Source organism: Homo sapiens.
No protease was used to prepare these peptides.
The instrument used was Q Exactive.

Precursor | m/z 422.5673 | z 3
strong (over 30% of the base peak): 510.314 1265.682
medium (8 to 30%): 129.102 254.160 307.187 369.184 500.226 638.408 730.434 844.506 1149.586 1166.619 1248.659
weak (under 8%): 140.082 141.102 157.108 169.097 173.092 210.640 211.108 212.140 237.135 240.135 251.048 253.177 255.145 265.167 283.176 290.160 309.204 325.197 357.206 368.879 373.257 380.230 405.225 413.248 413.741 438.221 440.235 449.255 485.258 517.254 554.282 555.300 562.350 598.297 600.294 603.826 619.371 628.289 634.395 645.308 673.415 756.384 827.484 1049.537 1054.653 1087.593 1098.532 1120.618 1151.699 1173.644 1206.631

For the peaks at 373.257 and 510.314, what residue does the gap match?
Taking the difference yields 137.057, in agreement with histidine (H), residue mass 137.059.

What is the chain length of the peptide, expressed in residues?
10 amino acid residues.

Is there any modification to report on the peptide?
No modification to report.

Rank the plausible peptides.
RPDMQKHRVV (prob. 99%)

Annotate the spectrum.
precursor = 1265.682 | y4 = 510.314 | b3 = 369.184 | b2 = 254.160 | y5 = 638.408 | b4 = 500.226 | b5 = 628.289 | y3 = 373.257 | b6 = 756.384 | b8 = 1049.537 | y9 2+ = 555.300 | b7-H2O 2+ = 438.221 | a5 = 600.294 | b2-NH3 = 237.135 | y7 2+ = 449.255